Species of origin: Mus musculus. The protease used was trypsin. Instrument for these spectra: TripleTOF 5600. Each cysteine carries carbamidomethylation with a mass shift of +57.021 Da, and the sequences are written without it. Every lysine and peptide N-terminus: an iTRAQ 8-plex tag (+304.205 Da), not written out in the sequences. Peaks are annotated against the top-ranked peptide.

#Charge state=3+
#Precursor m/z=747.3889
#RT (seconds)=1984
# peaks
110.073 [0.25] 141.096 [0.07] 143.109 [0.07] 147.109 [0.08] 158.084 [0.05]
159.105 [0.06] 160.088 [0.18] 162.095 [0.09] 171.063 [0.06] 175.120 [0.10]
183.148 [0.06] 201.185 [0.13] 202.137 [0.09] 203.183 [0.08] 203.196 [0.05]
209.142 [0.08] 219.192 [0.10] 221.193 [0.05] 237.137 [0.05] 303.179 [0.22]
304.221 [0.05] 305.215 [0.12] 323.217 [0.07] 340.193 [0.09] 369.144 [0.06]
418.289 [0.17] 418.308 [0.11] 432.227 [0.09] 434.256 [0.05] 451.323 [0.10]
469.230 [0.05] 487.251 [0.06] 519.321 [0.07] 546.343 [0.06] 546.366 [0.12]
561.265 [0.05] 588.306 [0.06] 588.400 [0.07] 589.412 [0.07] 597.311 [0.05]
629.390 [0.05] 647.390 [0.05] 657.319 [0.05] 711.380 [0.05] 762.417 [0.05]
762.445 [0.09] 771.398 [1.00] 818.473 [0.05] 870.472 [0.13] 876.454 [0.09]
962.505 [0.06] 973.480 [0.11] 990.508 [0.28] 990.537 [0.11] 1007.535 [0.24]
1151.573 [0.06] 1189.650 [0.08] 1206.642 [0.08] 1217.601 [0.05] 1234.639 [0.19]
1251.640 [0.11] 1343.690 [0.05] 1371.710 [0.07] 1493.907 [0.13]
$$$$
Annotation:
| m/z | ion |
|---|---|
| 175.12 | y1+ +R |
| 303.18 | y2+ +Q |
| 432.23 | y3+ +E |
| 561.27 | y4+ +E |
| 771.40 | y6+ +PI |
| 870.47 | y7+ +V |
| 1007.54 | y8+ +H |
| 1251.64 | y10+ +PF |
| 418.29 | b1+ +I |
| 546.37 | b2+ +Q |
| 647.39 | b3+ +T |
| 657.32 | y5-NH3+ |
| 990.51 | y8-NH3+ |
| 1234.64 | y10-NH3+ |
| 629.39 | b3-H2O+ |
| 209.14 | int. HV-CO |
| 237.14 | int. HV |
| 469.23 | int. PIEE |
| 110.07 | H immonium |
| 305.22 | tag ion |
Interpretation: IQTNNNPFHVPIEEQR
How sure: 99%
Alternatives: none in contention
Mods: only the fixed ones
Molecular formula: C91[13C]7H154N29[15N]O30
Monoisotopic mass: 2239.1652 Da
Matched intensity: 51%
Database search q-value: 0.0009
Protein's organism: Mus musculus
Observed mass: 2239.145 Da
Residues whose order the peaks leave open: P7-F8, P11-I12